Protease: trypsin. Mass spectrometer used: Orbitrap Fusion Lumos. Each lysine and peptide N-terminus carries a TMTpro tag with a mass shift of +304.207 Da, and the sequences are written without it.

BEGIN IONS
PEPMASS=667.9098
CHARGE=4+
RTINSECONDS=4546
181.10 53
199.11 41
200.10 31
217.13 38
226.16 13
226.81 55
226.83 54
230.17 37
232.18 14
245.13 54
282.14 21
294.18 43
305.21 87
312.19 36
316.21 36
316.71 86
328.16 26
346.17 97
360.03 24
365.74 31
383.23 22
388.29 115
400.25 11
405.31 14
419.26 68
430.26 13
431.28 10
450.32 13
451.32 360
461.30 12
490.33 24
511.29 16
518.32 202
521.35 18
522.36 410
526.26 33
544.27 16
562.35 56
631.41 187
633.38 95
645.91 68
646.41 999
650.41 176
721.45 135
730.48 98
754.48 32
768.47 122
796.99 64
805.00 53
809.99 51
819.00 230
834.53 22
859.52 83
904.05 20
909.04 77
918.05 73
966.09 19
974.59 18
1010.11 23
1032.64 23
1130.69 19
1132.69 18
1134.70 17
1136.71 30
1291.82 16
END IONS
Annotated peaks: 181.10: int TP-H2O, 199.11: int TP, 200.10: int AQ, 217.13: int PF-CO, 226.16: y1++, 245.13: int PF, 294.18: int PTL-H2O, 305.21: intact tag, 312.19: int PTL, 328.16: int PFT-H2O, 346.17: int PFT, 383.23: int PTLA, 419.26: b1, 451.32: y1, 490.33: a2, 511.29: int PTLAQ, 518.32: b2, 522.36: y2, 544.27: int PFTPT, 562.35: int EK, 631.41: b3, 633.38: y3-NH3, 646.41: b6++, 650.41: y3, 721.45: y4, 730.48: b4, 768.47: b8++, 809.99: b9-H2O++, 819.00: b9++, 834.53: y5, 859.52: b5, 909.04: b11-H2O++, 918.05: b11++, 974.59: b12++, 1010.11: b13++, 1032.64: y7, 1291.82: b6
Candidate peptides:
  NVLVEKPFTPTLAQAK: 0.99
Modified residues: only the fixed ones
Mass error: -1.7 ppm
Bond coverage: 13 of 15
Neutral mass: 2667.610 Da
Order not shown by the fragments: P7-F8, P10-T11